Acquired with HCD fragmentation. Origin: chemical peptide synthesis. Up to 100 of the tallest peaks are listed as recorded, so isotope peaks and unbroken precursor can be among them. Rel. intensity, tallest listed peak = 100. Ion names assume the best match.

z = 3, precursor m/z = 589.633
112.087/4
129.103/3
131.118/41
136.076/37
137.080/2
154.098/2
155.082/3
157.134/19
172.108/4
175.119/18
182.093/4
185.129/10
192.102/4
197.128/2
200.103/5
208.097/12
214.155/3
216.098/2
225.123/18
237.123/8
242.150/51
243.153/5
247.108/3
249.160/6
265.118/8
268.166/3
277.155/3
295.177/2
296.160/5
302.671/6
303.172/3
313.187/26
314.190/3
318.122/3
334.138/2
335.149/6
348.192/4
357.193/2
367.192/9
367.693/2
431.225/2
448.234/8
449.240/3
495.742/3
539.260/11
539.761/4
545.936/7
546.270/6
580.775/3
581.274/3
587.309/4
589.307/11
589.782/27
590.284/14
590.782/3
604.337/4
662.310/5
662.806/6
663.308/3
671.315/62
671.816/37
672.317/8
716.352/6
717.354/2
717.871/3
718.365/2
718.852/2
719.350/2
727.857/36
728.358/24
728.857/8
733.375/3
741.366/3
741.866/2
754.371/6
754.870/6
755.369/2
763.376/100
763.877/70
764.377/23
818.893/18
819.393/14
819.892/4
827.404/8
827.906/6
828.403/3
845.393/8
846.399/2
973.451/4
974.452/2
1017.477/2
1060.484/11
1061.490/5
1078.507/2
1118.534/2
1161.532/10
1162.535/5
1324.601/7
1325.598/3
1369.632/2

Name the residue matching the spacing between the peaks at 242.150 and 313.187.
The separation is 71.037, consistent with alanine (A) at residue mass 71.037.

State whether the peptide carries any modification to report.
Yes. Modification(s): carbamidomethylation on C13.

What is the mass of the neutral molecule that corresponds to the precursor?
By the relation M = (m/z − 1.00728) × 3, M is 1765.877 Da.

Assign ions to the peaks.
112.087 → R-17 immonium
136.076 → Y immonium
137.080 → Y immonium isotope
157.134 → int AI-28
172.108 → int QA-28
175.119 → y1
185.129 → int AI
200.103 → int QA
214.155 → a2
216.098 → int SQ
225.123 → b2-17
237.123 → int YT-28
242.150 → b2
243.153 → b2 isotope
247.108 → int YT-18
249.160 → int IY-28
265.118 → int YT
277.155 → int IY
295.177 → b3-18
296.160 → b3-17
302.671 → y4(2+)
303.172 → y4(2+) isotope
313.187 → b3
314.190 → b3 isotope
318.122 → y2-17
335.149 → y2
348.192 → int AIY
367.192 → y5(2+)
367.693 → y5(2+) isotope
448.234 → y3
449.240 → int AIYT
495.742 → y7(2+)
539.260 → y8(2+)
539.761 → y8(2+) isotope
580.775 → y9-18(2+)
581.274 → y9-17(2+)
587.309 → y4-17
604.337 → y4
662.310 → y10-18(2+)
662.806 → y10-17(2+)
663.308 → y10-17(2+) isotope
671.315 → y10(2+)
671.816 → y10(2+) isotope
672.317 → y10(2+) 2nd isotope
716.352 → y5-17
717.354 → y5-17 isotope
718.852 → y11-18(2+)
719.350 → y11-18(2+) isotope
727.857 → y11(2+)
728.358 → y11(2+) isotope
728.857 → y11(2+) 2nd isotope
733.375 → y5
754.371 → y12-18(2+)
754.870 → y12-18(2+) isotope
755.369 → y12-18(2+) 2nd isotope
763.376 → y12(2+)
763.877 → y12(2+) isotope
764.377 → y12(2+) 2nd isotope
818.893 → y13-17(2+)
819.393 → y13-17(2+) isotope
819.892 → y13-17(2+) 2nd isotope
827.404 → y13(2+)
827.906 → y13(2+) isotope
828.403 → y13(2+) 2nd isotope
845.393 → y6-17
846.399 → y6-17 isotope
973.451 → y7-17
974.452 → y7-17 isotope
1060.484 → y8-17
1061.490 → y8-17 isotope
1161.532 → y9-17
1162.535 → y9-17 isotope
1324.601 → y10-17
1325.598 → y10-17 isotope

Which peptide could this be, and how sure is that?
LQAIYTSQEERIC(cam)R (prob. 99%)

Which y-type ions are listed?
y1, y2, y3, y4, y5, y7, y8, y10, y11, y12 and y13.